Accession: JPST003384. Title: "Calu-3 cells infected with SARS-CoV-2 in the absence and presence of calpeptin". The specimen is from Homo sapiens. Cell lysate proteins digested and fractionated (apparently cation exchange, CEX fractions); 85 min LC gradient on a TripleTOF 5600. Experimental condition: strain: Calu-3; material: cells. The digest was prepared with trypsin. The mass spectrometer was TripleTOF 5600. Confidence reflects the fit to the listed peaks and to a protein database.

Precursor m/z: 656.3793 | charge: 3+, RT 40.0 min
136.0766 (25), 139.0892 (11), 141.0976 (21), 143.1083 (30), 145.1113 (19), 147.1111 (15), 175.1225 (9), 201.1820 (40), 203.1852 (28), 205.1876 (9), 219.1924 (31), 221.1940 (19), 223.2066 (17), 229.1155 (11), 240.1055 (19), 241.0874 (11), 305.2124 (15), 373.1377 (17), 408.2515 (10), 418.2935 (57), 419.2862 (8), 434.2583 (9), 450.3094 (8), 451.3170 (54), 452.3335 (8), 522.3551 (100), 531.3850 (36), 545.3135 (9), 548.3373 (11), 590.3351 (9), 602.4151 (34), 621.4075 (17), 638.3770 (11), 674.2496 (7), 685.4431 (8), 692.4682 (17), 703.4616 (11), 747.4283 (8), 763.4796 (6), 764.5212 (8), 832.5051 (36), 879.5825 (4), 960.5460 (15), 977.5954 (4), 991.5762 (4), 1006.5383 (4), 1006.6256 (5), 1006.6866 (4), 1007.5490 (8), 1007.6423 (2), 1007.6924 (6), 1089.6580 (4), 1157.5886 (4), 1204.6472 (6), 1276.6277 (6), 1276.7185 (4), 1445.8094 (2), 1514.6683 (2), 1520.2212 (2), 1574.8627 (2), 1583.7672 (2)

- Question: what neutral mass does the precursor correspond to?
  1966.116 Da, which is the difference m/z − 1.00728 multiplied by 3.

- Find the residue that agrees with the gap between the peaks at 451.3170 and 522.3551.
  Measured gap 71.0381 versus residue mass 71.0371: a match to alanine (A).

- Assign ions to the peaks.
  451.3170: y1
522.3551: y2
692.4682: y4
1007.5490: y7
418.2935: b1
531.3850: b2
602.4151: b3
703.4616: b4
832.5051: b5
1204.6472: b8
685.4431: b4-H2O
305.2124: tag ion

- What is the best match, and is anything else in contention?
  [+304.2054]-LLATEQEDAAVAK[+304.2054] (99%)

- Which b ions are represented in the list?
  b1, b2, b3, b4, b5 and b8.

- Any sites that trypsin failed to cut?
  No.

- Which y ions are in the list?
  y1, y2, y4 and y7.